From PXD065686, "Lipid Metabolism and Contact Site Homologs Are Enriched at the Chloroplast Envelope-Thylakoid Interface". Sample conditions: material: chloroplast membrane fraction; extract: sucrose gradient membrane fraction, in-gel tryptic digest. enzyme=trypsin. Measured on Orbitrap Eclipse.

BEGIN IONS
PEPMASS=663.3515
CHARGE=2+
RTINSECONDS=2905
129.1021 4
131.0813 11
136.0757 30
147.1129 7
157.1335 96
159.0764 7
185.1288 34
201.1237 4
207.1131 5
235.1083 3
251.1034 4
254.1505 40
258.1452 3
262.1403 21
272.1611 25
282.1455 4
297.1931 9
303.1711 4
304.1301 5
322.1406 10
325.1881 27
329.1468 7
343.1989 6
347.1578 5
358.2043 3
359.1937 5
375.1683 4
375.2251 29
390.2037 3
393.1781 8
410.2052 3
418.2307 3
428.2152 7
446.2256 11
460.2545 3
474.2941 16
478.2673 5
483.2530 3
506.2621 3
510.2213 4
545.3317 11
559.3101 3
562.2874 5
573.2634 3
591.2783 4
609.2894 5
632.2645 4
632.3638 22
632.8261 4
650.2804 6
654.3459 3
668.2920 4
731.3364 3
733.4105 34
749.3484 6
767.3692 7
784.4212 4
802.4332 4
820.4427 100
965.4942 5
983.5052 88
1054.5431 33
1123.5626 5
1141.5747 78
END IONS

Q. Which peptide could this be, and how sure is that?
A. ALSAYSTSAVIDK [confident]

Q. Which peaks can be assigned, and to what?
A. 147.1129 is y1 +K | 262.1403 is y2 +D | 375.2251 is y3 +I | 474.2941 is y4 +V | 545.3317 is y5 +A | 632.3638 is y6 +S | 733.4105 is y7 +T | 820.4427 is y8 +S | 983.5052 is y9 +Y | 1054.5431 is y10 +A | 1141.5747 is y11 +S | 185.1288 is b2 +AL | 272.1611 is b3 +S | 343.1989 is b4 +A | 506.2621 is b5 +Y | 129.1021 is y1-H2O | 802.4332 is y8-H2O | 965.4942 is y9-H2O | 483.2530 is y9-H2O^2 | 1123.5626 is y11-H2O | 562.2874 is y11-H2O^2 | 254.1505 is b3-H2O | 325.1881 is b4-H2O | 157.1335 is a2 | 478.2673 is a5 | 654.3459 is parent-H2O^2 | 131.0813 is int(SA-CO) | 159.0764 is int(SA) | 201.1237 is int(LS) | 207.1131 is int(AY-CO) | 235.1083 is int(AY) | 251.1034 is int(YS) | 258.1452 is int(SAV) | 304.1301 is int(SAY-H2O) | 322.1406 is int(SAY) | 347.1578 is int(STSA) | 359.1937 is int(TSAV) | 136.0757 is imm Y